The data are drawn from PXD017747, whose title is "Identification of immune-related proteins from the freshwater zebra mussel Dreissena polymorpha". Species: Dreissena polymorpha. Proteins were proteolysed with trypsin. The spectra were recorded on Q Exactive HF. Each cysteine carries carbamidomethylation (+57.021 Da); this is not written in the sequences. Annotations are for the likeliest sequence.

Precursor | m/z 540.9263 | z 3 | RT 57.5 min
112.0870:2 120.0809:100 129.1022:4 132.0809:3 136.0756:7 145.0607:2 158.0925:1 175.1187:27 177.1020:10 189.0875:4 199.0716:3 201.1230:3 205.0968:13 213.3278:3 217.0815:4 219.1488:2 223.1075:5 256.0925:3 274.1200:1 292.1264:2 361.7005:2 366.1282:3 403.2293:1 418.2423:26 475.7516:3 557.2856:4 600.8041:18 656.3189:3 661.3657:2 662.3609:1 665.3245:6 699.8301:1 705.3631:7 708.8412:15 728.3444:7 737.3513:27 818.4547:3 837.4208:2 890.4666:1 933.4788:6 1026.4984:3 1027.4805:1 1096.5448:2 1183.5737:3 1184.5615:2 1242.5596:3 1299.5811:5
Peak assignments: imm(R-NH3) = 112.0870, imm(F) = 120.0809, imm(Y) = 136.0756, internal GS = 145.0607, y1-NH3 = 158.0925, y1 = 175.1187, a2 = 177.1020, internal SE-CO = 189.0875, internal SE-H2O = 199.0716, b2 = 205.0968, internal SE = 217.0815, b3-H2O = 274.1200, b3 = 292.1264, y5++ = 361.7005, internal SYD = 366.1282, y3 = 403.2293, y6++ = 418.2423, y7++ = 475.7516, y8++ = 557.2856, y9++ = 600.8041, y10-H2O++ = 656.3189, y10++ = 665.3245, y11-H2O++ = 699.8301, y5-NH3 = 705.3631, y11++ = 708.8412, y12-H2O++ = 728.3444, y12++ = 737.3513, y6-NH3 = 818.4547, y7-NH3 = 933.4788, y8-NH3 = 1096.5448, y9-NH3 = 1183.5737
Putative IDs:
- FGSESYDIYRLDR (prob. 0.99)
Formula: C72H105N19O24; Bond coverage: 10 of 12; Protein: Uncharacterized protein (DPMN_149689, A0A9D4FD58); Species: Dreissena polymorpha; Measured neutral mass: 1619.757 Da; Stretches of unproven order: Y9-R10, L11-D12